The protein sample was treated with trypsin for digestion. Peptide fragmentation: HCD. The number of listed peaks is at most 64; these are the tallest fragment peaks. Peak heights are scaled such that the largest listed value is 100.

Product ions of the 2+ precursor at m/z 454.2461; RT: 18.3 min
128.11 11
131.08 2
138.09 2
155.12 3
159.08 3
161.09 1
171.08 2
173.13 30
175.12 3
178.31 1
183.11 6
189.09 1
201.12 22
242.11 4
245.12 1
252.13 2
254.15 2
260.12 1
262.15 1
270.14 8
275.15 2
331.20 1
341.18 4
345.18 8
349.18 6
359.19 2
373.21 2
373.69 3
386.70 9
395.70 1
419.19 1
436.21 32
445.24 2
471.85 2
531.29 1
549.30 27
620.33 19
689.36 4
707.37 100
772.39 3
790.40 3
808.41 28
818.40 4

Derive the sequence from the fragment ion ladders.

Precursor m/z = 454.2461, charge = 2+, neutral mass = 906.478 Da.

y fragments, read from the C-terminus, starting with one water and one proton (19.018):
y1 175.12: +156.10 = R
y2 262.15: +87.03 = S
y3 349.18: +87.03 = S
y4 436.21: +87.03 = S
y5 549.30: +113.09 = L/I
y6 620.33: +71.03 = A
y7 707.37: +87.04 = S
y8 808.41: +101.04 = T
From the end of the y ladder to the whole peptide (MH+): 99.07 = V

Start at 1.007 (a proton) and follow the b series from the N-terminus:
b2 201.12: +200.11 = possibly L/I + S, or T + V (order not shown)
b4 359.19: +158.07 = possibly A + S, or G + T (order not shown)

Peptide: VTSALSSSR | calculated mass: 906.477 Da. The mass differences alone cannot distinguish L from I.

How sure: 99%
Peak identities: y7 = 707.37 | y4 = 436.21 | a2 = 173.13 | y8 = 808.41 | y5 = 549.30 | b2 = 201.12 | y6 = 620.33 | y7-H2O^2 = 345.18 | b3-H2O = 270.14 | y3 = 349.18 | b2-H2O = 183.11 | b4-H2O = 341.18 | y7-H2O = 689.36 | internal-TSA-H2O = 242.11 | y1 = 175.12 | internal-SA = 159.08 | y8-H2O = 790.40 | internal-SA-CO = 131.08 | internal-TSAL = 373.21 | precursor-H2O^2 = 445.24 | y5^2 = 275.15 | b4 = 359.19 | internal-TS-H2O = 171.08 | internal-TS = 189.09 | internal-TSA = 260.12 | internal-TS-CO = 161.09 | y4-NH3 = 419.19 | y5-H2O = 531.29 | y8-H2O^2 = 395.70 | y2-NH3 = 245.12 | y2 = 262.15 | a4 = 331.20